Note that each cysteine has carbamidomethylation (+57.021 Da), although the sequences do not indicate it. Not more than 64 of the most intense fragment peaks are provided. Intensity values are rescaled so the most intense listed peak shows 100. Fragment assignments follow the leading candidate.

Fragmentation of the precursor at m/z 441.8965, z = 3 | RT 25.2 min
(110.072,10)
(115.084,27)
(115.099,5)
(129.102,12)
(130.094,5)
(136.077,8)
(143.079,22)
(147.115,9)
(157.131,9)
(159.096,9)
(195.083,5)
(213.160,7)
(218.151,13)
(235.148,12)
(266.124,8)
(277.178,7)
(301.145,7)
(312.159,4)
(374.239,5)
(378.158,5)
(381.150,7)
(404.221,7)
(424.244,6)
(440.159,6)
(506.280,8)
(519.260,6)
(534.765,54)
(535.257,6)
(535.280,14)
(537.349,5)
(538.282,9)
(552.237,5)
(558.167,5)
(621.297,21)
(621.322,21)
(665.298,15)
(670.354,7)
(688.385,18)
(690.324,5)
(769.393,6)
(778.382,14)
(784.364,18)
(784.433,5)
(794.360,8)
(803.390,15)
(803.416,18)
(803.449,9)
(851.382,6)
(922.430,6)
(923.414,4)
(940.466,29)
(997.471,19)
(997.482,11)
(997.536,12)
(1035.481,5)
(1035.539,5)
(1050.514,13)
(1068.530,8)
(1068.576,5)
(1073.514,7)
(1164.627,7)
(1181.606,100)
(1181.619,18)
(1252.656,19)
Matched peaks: immonium H at 110.072, a2 at 115.084, y1-H2O at 129.102, y1 at 147.115, y2 at 218.151, int AGH at 266.124, y3 at 404.221, y10++ at 534.765, y6 at 688.385, y7 at 803.416, y8 at 940.466, y9 at 997.482, y10-H2O at 1050.514, y10 at 1068.530, y11 at 1181.606, y12 at 1252.656
Peptide matches:
1. AAIAGHDGNLWAK	very high
Molecular formula: C59H90N18O17
Calculated monoisotopic mass: 1322.6731 Da
Precursor error: -4.1 ppm
Cleavages seen: 10 of 12
Stretches of unproven order: G8-L10

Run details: Venom sacs from female wasps homogenised in ammonium bicarbonate, acetone-precipitated, reduced and alkylated, separated by SDS-PAGE, in-gel trypsin digestion; nanoLC (Eksigent ultra2D) on a TripleTOF 5600 with Nanospray III source. Enzyme used for proteolysis: trypsin. The spectra were recorded on TripleTOF 5600+.